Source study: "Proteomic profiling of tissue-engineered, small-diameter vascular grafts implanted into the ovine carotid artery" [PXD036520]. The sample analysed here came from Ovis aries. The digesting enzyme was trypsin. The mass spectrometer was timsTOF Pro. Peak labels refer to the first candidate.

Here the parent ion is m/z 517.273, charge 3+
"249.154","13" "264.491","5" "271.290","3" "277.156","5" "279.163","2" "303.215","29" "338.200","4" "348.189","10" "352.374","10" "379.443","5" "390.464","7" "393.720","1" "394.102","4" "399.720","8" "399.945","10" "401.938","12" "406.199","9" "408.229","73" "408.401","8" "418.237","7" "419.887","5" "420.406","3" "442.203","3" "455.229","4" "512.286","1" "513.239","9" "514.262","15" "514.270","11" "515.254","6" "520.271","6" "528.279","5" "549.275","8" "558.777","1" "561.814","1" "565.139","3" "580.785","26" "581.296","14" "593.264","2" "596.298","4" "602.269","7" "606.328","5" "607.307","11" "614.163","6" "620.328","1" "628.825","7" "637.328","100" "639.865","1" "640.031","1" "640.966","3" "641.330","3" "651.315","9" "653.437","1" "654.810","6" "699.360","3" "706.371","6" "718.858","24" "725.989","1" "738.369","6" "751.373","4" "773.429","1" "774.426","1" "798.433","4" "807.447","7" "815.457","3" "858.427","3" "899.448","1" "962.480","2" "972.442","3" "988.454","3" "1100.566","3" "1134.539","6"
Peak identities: 303.215 is y2; 418.237 is y3; 815.457 is y7; 408.229 is y7++; 580.785 is y10++; 637.328 is y11++; 718.858 is y12++; 277.156 is b2; 620.328 is b5; 279.163 is y4-NH3++; 798.433 is y7-NH3; 399.720 is y7-NH3++; 628.825 is y11-NH3++; 406.199 is internal-YLE; 513.239 is internal-PSGRD
Putative peptide: IYLETDPSGRDKR - 99%
Elemental formula: C66H108N20O23; Monoisotopic mass: 1548.7896 Da; Share of listed intensity explained: 52%; Cleavages seen: 7 of 12; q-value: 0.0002; Protein's organism: Ovis aries; Measured neutral mass: 1548.797 Da; Order not shown by the fragments: E4-T5, P7-R10, K12-R13